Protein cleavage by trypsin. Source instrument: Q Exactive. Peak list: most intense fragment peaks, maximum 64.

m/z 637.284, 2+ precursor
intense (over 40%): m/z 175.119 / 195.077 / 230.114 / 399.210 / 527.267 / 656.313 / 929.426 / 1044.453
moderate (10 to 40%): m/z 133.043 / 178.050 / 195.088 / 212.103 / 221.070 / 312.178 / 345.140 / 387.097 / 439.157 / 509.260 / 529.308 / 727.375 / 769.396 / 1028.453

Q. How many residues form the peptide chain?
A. Residue count: 10.

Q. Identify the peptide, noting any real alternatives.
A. TQDC[Carbamidomethyl]LEQSHR [99%]

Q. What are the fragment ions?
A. 133.043 (immonium C(cam)), 175.119 (y1), 212.103 (b2-18), 230.114 (b2), 312.178 (y2), 345.140 (b3), 399.210 (y3), 509.260 (y4-18), 527.267 (y4), 656.313 (y5), 769.396 (y6), 929.426 (y7), 1044.453 (y8)

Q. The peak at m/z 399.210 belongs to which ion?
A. The annotation at m/z 399.210 is y3, which stands for the last 3 residues (SHR), charge 1+.

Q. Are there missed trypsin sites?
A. Count: 0.

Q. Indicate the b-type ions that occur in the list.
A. b2 and b3.

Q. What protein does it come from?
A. Coagulation factor VII (F7, F7ABW7), residues 347 to 356.